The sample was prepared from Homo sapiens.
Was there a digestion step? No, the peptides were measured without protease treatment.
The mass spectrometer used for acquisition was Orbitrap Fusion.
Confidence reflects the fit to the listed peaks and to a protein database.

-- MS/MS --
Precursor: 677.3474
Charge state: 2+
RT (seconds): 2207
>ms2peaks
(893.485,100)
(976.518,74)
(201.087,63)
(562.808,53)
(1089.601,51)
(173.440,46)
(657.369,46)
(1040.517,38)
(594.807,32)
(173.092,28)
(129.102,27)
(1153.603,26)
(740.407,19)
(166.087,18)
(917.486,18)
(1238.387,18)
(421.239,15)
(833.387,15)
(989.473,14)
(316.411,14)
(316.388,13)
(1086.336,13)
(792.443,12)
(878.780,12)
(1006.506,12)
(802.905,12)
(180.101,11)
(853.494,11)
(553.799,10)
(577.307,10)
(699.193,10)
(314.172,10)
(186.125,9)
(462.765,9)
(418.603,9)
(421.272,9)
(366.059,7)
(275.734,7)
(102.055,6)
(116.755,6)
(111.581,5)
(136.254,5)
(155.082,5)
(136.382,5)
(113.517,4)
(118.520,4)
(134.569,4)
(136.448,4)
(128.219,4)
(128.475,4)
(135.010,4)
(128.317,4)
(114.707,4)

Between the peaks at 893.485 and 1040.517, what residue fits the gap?
Spacing 147.032 -> methionine (M) with oxidation, residue mass 147.035.

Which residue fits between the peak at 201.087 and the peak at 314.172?
Peak-to-peak difference 113.085; matches leucine or isoleucine (L/I), residue mass 113.084.

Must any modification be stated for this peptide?
Yes. The peptide carries the following: oxidation on M4.

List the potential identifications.
AELM[Oxidation]TDRVGKAF (prob. 99%)

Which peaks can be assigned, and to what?
102.055 [E immonium], 166.087 [y_1], 173.092 [a_2], 201.087 [b_2], 314.172 [b_3], 577.307 [y_10 2+], 594.807 [b_11 2+], 792.443 [y_7], 833.387 [b_7], 893.485 [y_8], 976.518 [y_9-CH4SO], 989.473 [b_9], 1040.517 [y_9], 1089.601 [y_10-CH4SO], 1153.603 [y_10]

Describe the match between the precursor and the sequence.
The calculated value is m/z 677.3452, and the resulting error is +3.3 ppm.

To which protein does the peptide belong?
AF4/FMR2 family member 1 (AFF1, P51825), residues 978 to 989.

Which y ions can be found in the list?
y1, y7, y8, y9 and y10.